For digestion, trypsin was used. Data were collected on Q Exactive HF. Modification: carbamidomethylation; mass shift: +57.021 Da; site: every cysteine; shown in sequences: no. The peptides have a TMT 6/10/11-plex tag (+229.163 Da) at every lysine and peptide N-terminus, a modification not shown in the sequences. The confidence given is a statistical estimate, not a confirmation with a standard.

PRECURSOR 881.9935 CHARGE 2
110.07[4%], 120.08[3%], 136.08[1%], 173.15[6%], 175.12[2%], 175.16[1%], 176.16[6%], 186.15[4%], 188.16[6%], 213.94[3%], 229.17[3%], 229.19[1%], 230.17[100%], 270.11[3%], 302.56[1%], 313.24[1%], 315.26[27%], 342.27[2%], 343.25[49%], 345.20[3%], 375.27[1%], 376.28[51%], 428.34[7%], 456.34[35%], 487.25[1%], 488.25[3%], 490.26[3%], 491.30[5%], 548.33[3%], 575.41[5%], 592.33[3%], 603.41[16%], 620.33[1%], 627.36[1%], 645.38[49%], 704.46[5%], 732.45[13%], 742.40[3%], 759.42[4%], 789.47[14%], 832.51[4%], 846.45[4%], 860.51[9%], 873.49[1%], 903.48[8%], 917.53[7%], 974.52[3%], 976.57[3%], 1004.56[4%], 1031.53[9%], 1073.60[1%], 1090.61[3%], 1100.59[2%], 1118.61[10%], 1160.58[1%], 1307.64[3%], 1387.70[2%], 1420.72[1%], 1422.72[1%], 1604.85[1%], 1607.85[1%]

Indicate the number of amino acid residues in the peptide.
A total of 13 residues.

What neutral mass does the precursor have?
In daltons, 1761.972, from (m/z − 1.00728) × 2.

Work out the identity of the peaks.
376.28: y1; 491.30: y2; 548.33: y3; 645.38: y4; 759.42: y5; 846.45: y6; 903.48: y7; 974.52: y8; 1031.53: y9; 1160.58: y10; 1307.64: y11; 1420.72: y12; 343.25: b1; 456.34: b2; 603.41: b3; 732.45: b4; 789.47: b5; 860.51: b6; 917.53: b7; 1004.56: b8; 1118.61: b9; 1387.70: b12; 627.36: y4-H2O; 742.40: y5-NH3; 1100.59: b9-H2O; 315.26: a1; 428.34: a2; 575.41: a3; 704.46: a4; 832.51: a6; 976.57: a8; 1090.61: a9; 873.49: parent-NH3^2; 270.11: internal PGD; 120.08: imm F; 230.17: cleaved tag

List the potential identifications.
LLFEGAGSNPGDK
Confidence in the match: 0.99

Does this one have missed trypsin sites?
No, none.